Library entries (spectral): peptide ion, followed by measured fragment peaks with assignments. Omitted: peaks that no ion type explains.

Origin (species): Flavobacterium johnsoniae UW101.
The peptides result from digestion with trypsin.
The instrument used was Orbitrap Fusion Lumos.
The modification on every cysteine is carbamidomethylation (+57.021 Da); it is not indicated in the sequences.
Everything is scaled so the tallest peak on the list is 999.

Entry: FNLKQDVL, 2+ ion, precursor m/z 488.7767
120.080 999 imm F
132.101 567 y(1)
228.134 39 internal NL
231.170 52 y(2)
234.124 70 a(2)
242.186 118 internal LK
244.092 66 internal QD
245.092 158 b(2)-NH3
262.118 556 b(2)
343.161 129 internal QDV
365.183 56 b(6)-NH3^2+
370.244 39 internal LKQ
372.188 150 internal KQD
373.696 109 b(6)^2+
375.203 143 b(3)
471.256 160 internal KQDV
484.286 46 internal NLKQ
485.273 159 internal LKQD
584.341 119 y(5)-H2O
602.352 85 y(5)
613.345 59 b(5)-H2O
631.356 96 b(5)
715.432 104 y(6)
728.375 39 b(6)-H2O
729.356 138 b(6)-NH3
746.383 670 b(6)
817.454 32 a(7)
828.428 41 b(7)-NH3
845.449 91 b(7)
Certainty: 0.95

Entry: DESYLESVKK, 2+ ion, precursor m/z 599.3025
129.102 468 y(1)-H2O
130.086 98 y(1)-NH3
136.075 172 imm Y
147.112 225 y(1)
217.081 999 a(2)
223.107 150 internal SY-CO
228.170 57 internal VK
245.076 708 b(2)
251.102 94 internal SY
275.207 220 y(2)
314.098 335 b(3)-H2O
332.108 279 b(3)
374.276 103 y(3)
461.308 224 y(4)
477.162 96 b(4)-H2O
477.268 162 y(8)^2+
532.786 88 y(9)-H2O^2+
572.339 96 y(5)-H2O
590.302 79 precursor-H2O^2+
590.350 284 y(5)
703.434 591 y(6)
866.496 411 y(7)
953.526 805 y(8)
Certainty: 0.99